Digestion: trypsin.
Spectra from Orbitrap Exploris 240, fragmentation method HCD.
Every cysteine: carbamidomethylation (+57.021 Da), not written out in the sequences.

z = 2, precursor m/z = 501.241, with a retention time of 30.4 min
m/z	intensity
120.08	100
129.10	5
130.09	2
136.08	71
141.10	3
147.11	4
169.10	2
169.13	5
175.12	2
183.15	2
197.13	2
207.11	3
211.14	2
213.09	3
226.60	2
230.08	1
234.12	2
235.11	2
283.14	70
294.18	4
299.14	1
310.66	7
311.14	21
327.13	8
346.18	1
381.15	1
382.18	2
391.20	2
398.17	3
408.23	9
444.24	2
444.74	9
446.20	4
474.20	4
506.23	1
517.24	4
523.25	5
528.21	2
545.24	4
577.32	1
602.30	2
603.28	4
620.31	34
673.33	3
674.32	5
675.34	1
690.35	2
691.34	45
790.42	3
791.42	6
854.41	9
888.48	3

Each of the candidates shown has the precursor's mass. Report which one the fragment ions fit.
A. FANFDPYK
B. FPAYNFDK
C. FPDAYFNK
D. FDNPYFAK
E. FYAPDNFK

Final answer: E, FYAPDNFK. Looking at matched b and y ions, we get 2 for A, 3 for B, 3 for C, 3 for D and 11 for E.

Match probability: 0.99
What each peak is:
120.08 → immonium F
129.10 → y1-H2O
130.09 → y1-NH3
136.08 → immonium Y
141.10 → internal AP-CO
147.11 → y1
169.10 → internal AP
207.11 → internal YA-CO
213.09 → internal PD
230.08 → internal DN
235.11 → internal YA
283.14 → a2
294.18 → y2
310.66 → y5++
311.14 → b2
327.13 → internal PDN
346.18 → y6++
382.18 → b3
391.20 → y3-NH3
398.17 → internal APDN
408.23 → y3
474.20 → internal PDNF
506.23 → y4-NH3
523.25 → y4
603.28 → y5-NH3
620.31 → y5
673.33 → y6-H2O
674.32 → y6-NH3
691.34 → y6
854.41 → y7